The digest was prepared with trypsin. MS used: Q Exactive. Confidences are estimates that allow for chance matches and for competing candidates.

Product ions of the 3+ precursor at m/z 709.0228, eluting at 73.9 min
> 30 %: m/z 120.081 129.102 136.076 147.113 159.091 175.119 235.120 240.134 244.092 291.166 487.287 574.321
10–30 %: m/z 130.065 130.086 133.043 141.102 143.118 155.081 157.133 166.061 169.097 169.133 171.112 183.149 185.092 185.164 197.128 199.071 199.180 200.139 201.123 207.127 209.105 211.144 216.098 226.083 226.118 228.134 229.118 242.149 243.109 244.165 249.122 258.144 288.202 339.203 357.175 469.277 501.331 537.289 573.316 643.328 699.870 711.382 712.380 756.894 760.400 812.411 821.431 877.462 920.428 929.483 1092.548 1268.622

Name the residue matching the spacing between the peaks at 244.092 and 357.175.
The separation is 113.083, consistent with leucine or isoleucine (L/I) at residue mass 113.084.

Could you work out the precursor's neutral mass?
It is 2124.047 Da, since (m/z − 1.00728) × 3 gives that value.

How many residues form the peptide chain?
The peptide is 18 residues long.

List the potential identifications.
NELPHPIQYIC[+57.0215]WSPVGSK 99%

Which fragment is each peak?
129.102 → y1-H2O+
130.086 → y1-NH3+
133.043 → Imm-C(cam)
136.076 → Imm-Y
147.113 → y1+
159.091 → Imm-W
216.098 → a2+
226.083 → b2-H2O+
244.092 → b2+
291.166 → y3+
339.203 → int(PIQ)
357.175 → b3+
469.277 → y5-H2O+
487.287 → y5+
573.316 → int(PHPIQ)
574.321 → y6+
760.400 → y7+
920.428 → y8+
929.483 → b8+
1092.548 → b9+

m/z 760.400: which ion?
Identity of m/z 760.400: y7+ - the last 7 residues (WSPVGSK), charge 1+.

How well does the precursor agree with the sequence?
Theoretical m/z = 709.0227, thus error = +0.2 ppm.

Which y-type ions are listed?
y1, y3, y5, y6, y7 and y8.

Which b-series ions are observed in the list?
b2, b3, b8 and b9.